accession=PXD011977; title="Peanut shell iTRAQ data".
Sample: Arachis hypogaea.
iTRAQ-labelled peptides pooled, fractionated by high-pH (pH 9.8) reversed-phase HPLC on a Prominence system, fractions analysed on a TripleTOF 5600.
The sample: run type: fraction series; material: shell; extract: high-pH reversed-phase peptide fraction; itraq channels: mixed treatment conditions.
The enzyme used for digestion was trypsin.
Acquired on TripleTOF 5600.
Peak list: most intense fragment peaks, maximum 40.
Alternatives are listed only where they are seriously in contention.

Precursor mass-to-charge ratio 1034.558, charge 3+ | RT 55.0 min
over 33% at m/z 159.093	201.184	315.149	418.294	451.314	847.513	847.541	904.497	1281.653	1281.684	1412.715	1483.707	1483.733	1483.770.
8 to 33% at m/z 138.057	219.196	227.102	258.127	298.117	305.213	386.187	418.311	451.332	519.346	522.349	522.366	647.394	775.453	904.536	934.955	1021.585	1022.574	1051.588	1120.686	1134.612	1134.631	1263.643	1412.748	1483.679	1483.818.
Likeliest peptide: [+304.2054]-ITQQEFTEMAWQAIVSSPEVAK[+304.2054] [99%]
Theoretical neutral mass: 3100.6364 Da
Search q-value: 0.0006
Observed mass: 3100.652 Da
Order taken from the database: T7-E8, W11-V15, P18-V20
Marked peaks:
y1 451.31
y2 522.35
y5 847.51
y7 1021.59
b1 418.29
b2 519.35
b3 647.39
b4 775.45
b5 904.50
b6 1051.59
b8 1281.65
b9 1412.72
b10 1483.73
b7-H2O 1134.61
b8-H2O 1263.64
int PE 227.10
W immonium 159.09
whole tag 305.21